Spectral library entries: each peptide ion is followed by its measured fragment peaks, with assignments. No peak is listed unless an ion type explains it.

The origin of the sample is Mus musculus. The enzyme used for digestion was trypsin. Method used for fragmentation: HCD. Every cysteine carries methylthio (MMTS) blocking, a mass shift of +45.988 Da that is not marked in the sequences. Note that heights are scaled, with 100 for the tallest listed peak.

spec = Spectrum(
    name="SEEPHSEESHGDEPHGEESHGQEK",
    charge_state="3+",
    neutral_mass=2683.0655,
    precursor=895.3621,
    msms=[(189.087,26,"a2+"),(207.123,9,"internal-PH-CO"),(217.082,65,"b2+"),(235.119,56,"internal-PH"),(276.155,16,"y2+"),(346.126,12,"b3+"),(364.160,10,"internal-EPH"),(461.235,34,"y4+"),(569.249,15,"y10++"),(580.238,12,"b5+"),(617.772,58,"y11++"),(661.251,11,"b12++"),(667.270,14,"b6+"),(673.293,9,"y12-H2O++"),(685.327,11,"y6+"),(768.325,14,"y14++"),(780.323,100,"y21+++"),(836.850,16,"y15++"),(889.358,49,"precursor-H2O+++"),(1000.429,62,"y9+"),(1052.925,90,"y19++"),(1121.457,37,"y20++"),(1169.978,41,"y21++"),(1234.544,63,"y11+"),(1321.494,14,"b12+"),(1450.536,37,"b13+"),(1535.634,15,"y14+")]
)
Match confidence: 0.99

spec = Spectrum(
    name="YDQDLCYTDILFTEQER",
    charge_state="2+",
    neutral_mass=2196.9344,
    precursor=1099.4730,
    msms=[(175.119,23,"y1+"),(201.124,5,"internal-DL-CO"),(229.119,9,"internal-DL"),(244.093,41,"internal-DQ"),(251.103,13,"a2+"),(279.098,11,"b2+"),(285.072,3,"internal-CY-CO"),(304.163,3,"y2+"),(313.069,3,"internal-CY"),(357.178,10,"internal-QDL"),(359.120,32,"internal-DQD"),(378.116,5,"internal-DLC"),(407.158,11,"b3+"),(415.193,3,"y3-NH3+"),(432.221,19,"y3+"),(472.206,5,"internal-DQDL"),(505.156,4,"b4-NH3+"),(522.183,32,"b4+"),(529.146,3,"internal-CYTD"),(541.179,4,"internal-DLCY"),(561.262,16,"y4+"),(607.274,10,"a5+"),(635.266,10,"b5+"),(662.309,33,"y5+"),(784.267,3,"b6+"),(792.356,4,"y6-NH3+"),(809.379,61,"y6+"),(922.464,54,"y7+"),(1035.548,55,"y8+"),(1150.575,52,"y9+"),(1251.618,76,"y10+"),(1396.663,4,"y11-H2O+"),(1414.685,78,"y11+"),(1563.682,100,"y12+"),(1676.758,24,"y13+"),(1791.798,18,"y14+")]
)
Match confidence: 0.99

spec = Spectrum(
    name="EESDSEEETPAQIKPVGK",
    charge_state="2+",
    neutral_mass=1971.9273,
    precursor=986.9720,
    msms=[(204.134,38,"y2+"),(241.082,16,"b2-H2O+"),(259.092,32,"b2+"),(297.156,34,"internal-PAQ"),(382.245,9,"y4-H2O+"),(400.255,83,"y4+"),(410.240,30,"internal-PAQI"),(528.352,37,"y5+"),(530.176,10,"b5-H2O+"),(538.337,13,"internal-PAQIK"),(756.897,11,"y14++"),(778.342,9,"b14-H2O++"),(937.583,100,"y9+"),(977.968,15,"precursor-H2O++"),(1038.629,35,"y10+"),(1167.671,18,"y11+"),(1296.719,13,"y12+")]
)
Match confidence: 0.99

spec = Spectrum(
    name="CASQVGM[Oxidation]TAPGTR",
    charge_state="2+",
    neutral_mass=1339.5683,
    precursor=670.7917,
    msms=[(175.119,11,"y1+"),(193.046,9,"a2+"),(221.041,33,"b2+"),(226.119,18,"internal-APG"),(308.073,11,"b3+"),(413.215,13,"y4-NH3+"),(418.121,18,"b4-H2O+"),(430.241,75,"y4+"),(436.132,15,"b4+"),(501.279,19,"y5+"),(602.325,24,"y6+"),(685.365,8,"y7-CH4SO+"),(742.383,60,"y8-CH4SO+"),(749.362,9,"y7+"),(806.382,100,"y8+"),(841.452,25,"y9-CH4SO+"),(905.452,45,"y9+")]
)
Match confidence: 0.99